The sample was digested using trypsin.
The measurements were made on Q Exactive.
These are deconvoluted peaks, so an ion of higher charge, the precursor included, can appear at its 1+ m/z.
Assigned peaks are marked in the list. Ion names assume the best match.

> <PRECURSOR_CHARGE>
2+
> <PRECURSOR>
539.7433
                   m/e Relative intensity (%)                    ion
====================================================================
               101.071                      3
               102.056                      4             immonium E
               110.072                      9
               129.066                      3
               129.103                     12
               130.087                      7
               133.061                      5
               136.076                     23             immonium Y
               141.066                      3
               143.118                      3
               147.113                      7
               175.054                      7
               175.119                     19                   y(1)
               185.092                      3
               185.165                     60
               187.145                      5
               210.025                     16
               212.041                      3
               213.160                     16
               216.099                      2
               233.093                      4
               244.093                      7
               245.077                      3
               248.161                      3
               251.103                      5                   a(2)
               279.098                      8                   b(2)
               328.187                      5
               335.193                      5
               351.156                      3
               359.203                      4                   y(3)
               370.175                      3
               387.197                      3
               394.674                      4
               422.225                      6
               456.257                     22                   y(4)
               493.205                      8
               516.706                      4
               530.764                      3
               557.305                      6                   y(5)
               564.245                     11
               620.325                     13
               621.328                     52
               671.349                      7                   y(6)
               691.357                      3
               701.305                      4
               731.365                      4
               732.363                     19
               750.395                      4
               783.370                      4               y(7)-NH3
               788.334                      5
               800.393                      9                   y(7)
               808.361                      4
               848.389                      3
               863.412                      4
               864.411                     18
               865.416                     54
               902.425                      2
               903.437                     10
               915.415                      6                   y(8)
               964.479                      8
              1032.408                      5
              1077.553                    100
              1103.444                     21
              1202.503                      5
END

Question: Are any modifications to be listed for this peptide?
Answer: No modifications to list.

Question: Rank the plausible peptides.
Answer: YDENTPPSR
Posterior probability: 0.99
Not ruled out: none

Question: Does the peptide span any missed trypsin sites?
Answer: Zero missed sites.